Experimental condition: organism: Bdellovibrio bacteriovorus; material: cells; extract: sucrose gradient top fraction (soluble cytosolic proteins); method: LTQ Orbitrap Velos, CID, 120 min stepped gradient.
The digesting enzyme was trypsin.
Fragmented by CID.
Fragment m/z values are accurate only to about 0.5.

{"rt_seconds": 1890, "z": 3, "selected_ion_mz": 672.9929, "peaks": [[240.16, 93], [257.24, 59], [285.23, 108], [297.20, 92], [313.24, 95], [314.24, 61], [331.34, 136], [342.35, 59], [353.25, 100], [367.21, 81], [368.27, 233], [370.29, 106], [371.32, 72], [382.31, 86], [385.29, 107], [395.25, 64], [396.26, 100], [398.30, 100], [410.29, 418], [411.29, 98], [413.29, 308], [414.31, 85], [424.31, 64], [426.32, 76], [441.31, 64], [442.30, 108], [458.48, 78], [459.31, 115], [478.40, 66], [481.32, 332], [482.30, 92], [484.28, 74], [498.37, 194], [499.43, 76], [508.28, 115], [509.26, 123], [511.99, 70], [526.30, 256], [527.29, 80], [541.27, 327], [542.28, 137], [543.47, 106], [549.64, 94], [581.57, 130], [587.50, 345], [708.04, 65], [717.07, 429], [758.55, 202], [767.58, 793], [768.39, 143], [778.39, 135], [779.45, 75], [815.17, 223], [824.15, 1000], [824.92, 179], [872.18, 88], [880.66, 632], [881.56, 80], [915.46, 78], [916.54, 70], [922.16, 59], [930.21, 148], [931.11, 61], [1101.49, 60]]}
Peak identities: 778.39 = y6, 915.46 = y7, 1101.49 = y9, 717.07 = y12^2+, 767.58 = y13^2+, 511.99 = y13^3+, 824.15 = y14^2+, 880.66 = y15^2+, 587.50 = y15^3+, 930.21 = y16^2+, 484.28 = b5, 922.16 = b17^2+, 758.55 = y13-18^2+, 240.16 = b3-18, 353.25 = b4-18, 368.27 = b11^3+ or y9^3+
Candidates, best first:
  GTVIITHGHGEHSESYHR (secure, 99%)
PTMs: none
Mass error: +0.3 ppm
Share of listed intensity explained: 43%
Bond coverage: 9 of 17
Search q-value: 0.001
From protein: Lysophospholipase (B9G79_03735, A0A1Z3N5J5)
Protein positions: 29-46
Taxon: Bdellovibrio bacteriovorus
Residues whose order the peaks leave open: G1-T2, H7-H9, G10-E11, S13-H17